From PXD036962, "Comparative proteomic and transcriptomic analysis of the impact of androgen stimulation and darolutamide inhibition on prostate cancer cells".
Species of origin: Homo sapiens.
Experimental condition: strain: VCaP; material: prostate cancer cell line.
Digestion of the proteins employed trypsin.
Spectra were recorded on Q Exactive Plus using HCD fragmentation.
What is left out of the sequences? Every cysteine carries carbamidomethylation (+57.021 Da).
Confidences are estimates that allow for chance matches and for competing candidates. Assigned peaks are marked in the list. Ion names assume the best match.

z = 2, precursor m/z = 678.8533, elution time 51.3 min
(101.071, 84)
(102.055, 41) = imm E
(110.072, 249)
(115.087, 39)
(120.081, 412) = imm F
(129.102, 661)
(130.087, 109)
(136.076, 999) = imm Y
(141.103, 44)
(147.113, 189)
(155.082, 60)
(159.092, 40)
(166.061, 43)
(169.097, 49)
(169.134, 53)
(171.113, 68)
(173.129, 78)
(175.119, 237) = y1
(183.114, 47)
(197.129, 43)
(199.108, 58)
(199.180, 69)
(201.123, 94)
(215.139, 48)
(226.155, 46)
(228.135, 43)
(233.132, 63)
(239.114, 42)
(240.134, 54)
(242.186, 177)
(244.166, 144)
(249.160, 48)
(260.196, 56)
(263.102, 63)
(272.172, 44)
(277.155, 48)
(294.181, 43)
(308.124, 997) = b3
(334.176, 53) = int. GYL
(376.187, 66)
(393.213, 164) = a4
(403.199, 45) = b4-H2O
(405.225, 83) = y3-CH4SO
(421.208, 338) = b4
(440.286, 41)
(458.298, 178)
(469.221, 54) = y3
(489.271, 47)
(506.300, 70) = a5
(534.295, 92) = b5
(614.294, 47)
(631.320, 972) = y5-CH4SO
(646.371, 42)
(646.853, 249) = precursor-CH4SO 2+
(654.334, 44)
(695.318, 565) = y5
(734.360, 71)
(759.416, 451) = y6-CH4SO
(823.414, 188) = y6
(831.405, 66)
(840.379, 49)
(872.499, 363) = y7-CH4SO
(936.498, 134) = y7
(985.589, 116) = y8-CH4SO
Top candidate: SGYLLKPEFM[Oxidation]R (confidence 99%)
Precursor error: +0.9 ppm | Matched intensity: 64% | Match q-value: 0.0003 | Protein match: 1-phosphatidylinositol 4,5-bisphosphate phosphodiesterase beta-3 (PLCB3, Q01970) | Protein's organism: Homo sapiens | Order not fixed by the main ion series: S1-Y3, P7-E8, F9-M10